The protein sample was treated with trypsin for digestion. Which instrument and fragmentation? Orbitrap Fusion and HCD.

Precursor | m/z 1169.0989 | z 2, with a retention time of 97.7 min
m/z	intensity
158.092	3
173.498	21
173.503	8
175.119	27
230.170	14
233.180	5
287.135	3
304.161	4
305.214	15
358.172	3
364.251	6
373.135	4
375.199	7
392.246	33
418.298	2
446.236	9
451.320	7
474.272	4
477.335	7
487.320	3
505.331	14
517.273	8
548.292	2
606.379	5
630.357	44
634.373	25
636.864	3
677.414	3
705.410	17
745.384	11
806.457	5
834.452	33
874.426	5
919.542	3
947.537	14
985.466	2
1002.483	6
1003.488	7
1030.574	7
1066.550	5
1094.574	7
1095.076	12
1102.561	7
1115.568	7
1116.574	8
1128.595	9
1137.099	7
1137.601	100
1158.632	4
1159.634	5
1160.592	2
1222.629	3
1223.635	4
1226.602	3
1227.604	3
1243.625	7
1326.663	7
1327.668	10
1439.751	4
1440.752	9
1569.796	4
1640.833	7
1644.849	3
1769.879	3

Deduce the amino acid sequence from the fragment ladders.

Precursor: m/z 1169.0989; charge: 2+; neutral mass: 2336.183 Da.

From the C-terminus, the y series, with water plus one proton (19.018) as its origin:
y1 175.119: +156.101 = R
y2 304.161: +129.042 = E
y3 375.199: +71.038 = A
y4 446.236: +71.037 = A
y5 517.273: +71.037 = A
y6 630.357: +113.084 = L/I
y7 745.384: +115.027 = D
y8 874.426: +129.042 = E
y9 1002.483: +128.057 = Q
y10 1115.568: +113.085 = L/I
y11 1243.625: +128.057 = Q
Beyond the last y ion, up to the whole peptide (MH+): 1093.57 = an unassigned stretch

b ions: N-terminus first, starting mass one proton (1.007):
b1 392.246: +391.239 = S with the terminal +304.21
b2 505.331: +113.085 = L/I
b3 634.373: +129.042 = E
b4 705.410: +71.037 = A
b5 834.452: +129.042 = E
b6 947.537: +113.085 = L/I
b7 1094.574: +147.037 = M(+15.99)
b8 1222.629: +128.055 = Q

The matched peptide reads [+304.2071]-SLEAELM[+15.9949]QLQEDLAAAER and has a calculated mass of 2336.185 Da. These steps cannot tell L from I.

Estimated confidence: very high
Assigned peaks: 175.119 [y1], 304.161 [y2], 375.199 [y3], 446.236 [y4], 517.273 [y5], 630.357 [y6], 745.384 [y7], 874.426 [y8], 1002.483 [y9], 1115.568 [y10], 1243.625 [y11], 392.246 [b1], 505.331 [b2], 634.373 [b3], 705.410 [b4], 834.452 [b5], 947.537 [b6], 1094.574 [b7], 1222.629 [b8], 158.092 [y1-NH3], 287.135 [y2-NH3], 358.172 [y3-NH3], 985.466 [y9-NH3], 1226.602 [y11-NH3], 1326.663 [y12-CH4SO], 1439.751 [y13-CH4SO], 487.320 [b2-H2O], 1030.574 [b7-CH4SO], 1158.632 [b8-CH4SO], 364.251 [a1], 477.335 [a2], 606.379 [a3], 677.414 [a4], 806.457 [a5], 919.542 [a6], 1137.099 [prec-CH4SO++], 1160.592 [prec-NH3++], 373.135 [QED internal], 305.214 [cleaved tag], 1003.488 [y9 isotope], 1116.574 [y10 isotope], 1159.634 [b8-CH4SO isotope], 1223.635 [b8 isotope], 1227.604 [y11-NH3 isotope], 1327.668 [y12-CH4SO isotope]